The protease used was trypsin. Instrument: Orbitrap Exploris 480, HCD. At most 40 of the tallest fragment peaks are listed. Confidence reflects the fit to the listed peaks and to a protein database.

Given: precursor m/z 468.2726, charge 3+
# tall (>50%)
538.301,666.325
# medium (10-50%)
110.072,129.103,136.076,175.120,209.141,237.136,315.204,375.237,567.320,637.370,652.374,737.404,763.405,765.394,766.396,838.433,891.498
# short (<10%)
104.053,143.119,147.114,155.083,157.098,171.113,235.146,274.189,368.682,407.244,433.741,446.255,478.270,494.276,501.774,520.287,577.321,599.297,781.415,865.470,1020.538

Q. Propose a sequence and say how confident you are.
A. VGILEKADVYPAK, probability 0.99

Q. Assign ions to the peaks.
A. 129.103 [a2] | 136.076 [immonium Y] | 147.114 [y1] | 157.098 [b2] | 315.204 [y3] | 446.255 [y8++] | 478.270 [y4] | 501.774 [y9-H2O++] | 567.320 [y10++] | 652.374 [y12++] | 763.405 [y7] | 891.498 [y8] | 1020.538 [y9]
Likely co-fragmented peptide: HVGLSGDVVYTVR (3+, m/z 467.92): 175.120 [y1] | 237.136 [b2] | 274.189 [y2] | 375.237 [y3] | 407.244 [b4] | 494.276 [b5] | 538.301 [y4] | 637.370 [y5] | 666.325 [b7] | 765.394 [b8]